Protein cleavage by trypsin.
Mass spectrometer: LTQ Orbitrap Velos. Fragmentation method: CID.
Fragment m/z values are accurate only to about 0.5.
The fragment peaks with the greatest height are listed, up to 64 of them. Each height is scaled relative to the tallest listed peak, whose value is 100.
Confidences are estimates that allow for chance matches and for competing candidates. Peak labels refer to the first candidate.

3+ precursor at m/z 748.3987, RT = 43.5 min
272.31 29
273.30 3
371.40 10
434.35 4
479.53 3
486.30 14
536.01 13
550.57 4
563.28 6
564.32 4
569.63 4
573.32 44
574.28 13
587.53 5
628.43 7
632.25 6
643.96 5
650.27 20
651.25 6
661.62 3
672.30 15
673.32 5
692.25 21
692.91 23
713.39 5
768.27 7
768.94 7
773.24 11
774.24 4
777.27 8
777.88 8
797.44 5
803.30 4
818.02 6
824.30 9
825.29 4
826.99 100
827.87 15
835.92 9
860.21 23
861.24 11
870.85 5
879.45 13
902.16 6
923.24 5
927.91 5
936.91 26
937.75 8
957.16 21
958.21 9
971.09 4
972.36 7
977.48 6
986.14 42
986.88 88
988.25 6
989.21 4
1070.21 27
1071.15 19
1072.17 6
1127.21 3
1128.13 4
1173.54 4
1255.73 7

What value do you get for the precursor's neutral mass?
2242.174 Da, calculated as (m/z − 1.00728) × 3.

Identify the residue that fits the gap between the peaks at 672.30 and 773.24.
The spacing of 100.94 matches threonine (T), whose residue mass is 101.05.

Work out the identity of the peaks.
y2 = 272.31 | y3 = 371.40 | y4 = 486.30 | y5 = 573.32 | y6 = 672.30 | y7 = 773.24 | y8 = 860.21 | y11 = 1173.54 | y11++ = 587.53 | y12++ = 643.96 | y15++ = 797.44 | b1 = 434.35 | b2 = 563.28 | b3 = 650.27 | b7++ = 536.01 | b9 = 1255.73 | b9++ = 628.43 | b10++ = 692.25 | b13++ = 835.92 | b14++ = 879.45 | b15++ = 936.91 | b16++ = 986.88 | b3-H2O = 632.25 | b12-H2O++ = 777.27 | b13-H2O++ = 826.99 | b16-H2O++ = 977.48 | y5 isotope = 574.28 | b3 isotope = 651.25 | y6 isotope = 673.32 | y7 isotope = 774.24 | y8 isotope = 861.24

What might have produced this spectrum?
1. [+304.2054]-EESPPLIGQQSTVSDVPR (99%)

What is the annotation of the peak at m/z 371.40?
Identity of m/z 371.40: y3 - the last 3 residues (VPR), charge 1+.

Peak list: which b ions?
b1, b2, b3, b7, b9, b10, b13, b14, b15 and b16.

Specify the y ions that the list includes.
y2, y3, y4, y5, y6, y7, y8, y11, y12 and y15.